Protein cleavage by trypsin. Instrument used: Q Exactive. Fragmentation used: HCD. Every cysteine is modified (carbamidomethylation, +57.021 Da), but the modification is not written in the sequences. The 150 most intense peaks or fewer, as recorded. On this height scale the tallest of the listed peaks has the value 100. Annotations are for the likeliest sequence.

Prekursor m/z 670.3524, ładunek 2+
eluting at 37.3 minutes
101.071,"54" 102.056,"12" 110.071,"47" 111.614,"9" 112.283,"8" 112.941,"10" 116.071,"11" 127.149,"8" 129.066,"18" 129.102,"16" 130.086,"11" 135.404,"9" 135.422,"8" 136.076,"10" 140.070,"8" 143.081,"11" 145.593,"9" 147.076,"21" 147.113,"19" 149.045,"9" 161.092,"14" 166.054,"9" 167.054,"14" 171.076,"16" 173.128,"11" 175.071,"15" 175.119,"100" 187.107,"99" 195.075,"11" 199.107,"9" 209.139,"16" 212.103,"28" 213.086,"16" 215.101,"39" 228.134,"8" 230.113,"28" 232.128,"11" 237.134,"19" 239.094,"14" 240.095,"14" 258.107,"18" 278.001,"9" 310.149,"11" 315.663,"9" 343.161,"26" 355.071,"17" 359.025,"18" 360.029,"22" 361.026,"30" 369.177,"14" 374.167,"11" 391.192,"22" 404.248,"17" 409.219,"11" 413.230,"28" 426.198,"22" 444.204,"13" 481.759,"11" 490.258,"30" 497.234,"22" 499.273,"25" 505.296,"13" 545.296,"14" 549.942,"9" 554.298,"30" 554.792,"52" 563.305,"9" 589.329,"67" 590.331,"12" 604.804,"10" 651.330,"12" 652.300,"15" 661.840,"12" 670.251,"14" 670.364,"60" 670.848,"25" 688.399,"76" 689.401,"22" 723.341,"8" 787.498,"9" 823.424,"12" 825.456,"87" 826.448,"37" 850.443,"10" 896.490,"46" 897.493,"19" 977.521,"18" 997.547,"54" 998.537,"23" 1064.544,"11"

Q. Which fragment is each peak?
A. imm Q 101.07 | imm H 110.07 | y_1 175.12 | a_2 187.11 | int(HV-CO) 209.14 | int(QT-H2O) 212.10 | b_2 215.10 | int(VQ) 228.13 | int(QT) 230.11 | int(HV) 237.13 | int(TAH) 310.15 | b_3 343.16 | y_3-NH3 374.17 | y_3 391.19 | int(TAHV) 409.22 | y_7(2+) 413.23 | b_4-H2O 426.20 | b_4 444.20 | y_4 490.26 | b_5-H2O 497.23 | y_9(2+) 499.27 | y_10-H2O(2+) 554.30 | y_10-NH3(2+) 554.79 | y_10(2+) 563.31 | y_5 589.33 | y_5 M+1 590.33 | b_6 652.30 | precursor-NH3(2+) 661.84 | y_6 688.40 | y_6 M+1 689.40 | y_7 825.46 | b_8 850.44 | y_8 896.49 | y_8 M+1 897.49 | y_9 997.55

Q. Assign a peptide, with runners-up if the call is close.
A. DVQTAHVVVTDR
Confidence: secure, 99%
Other candidates: none in contention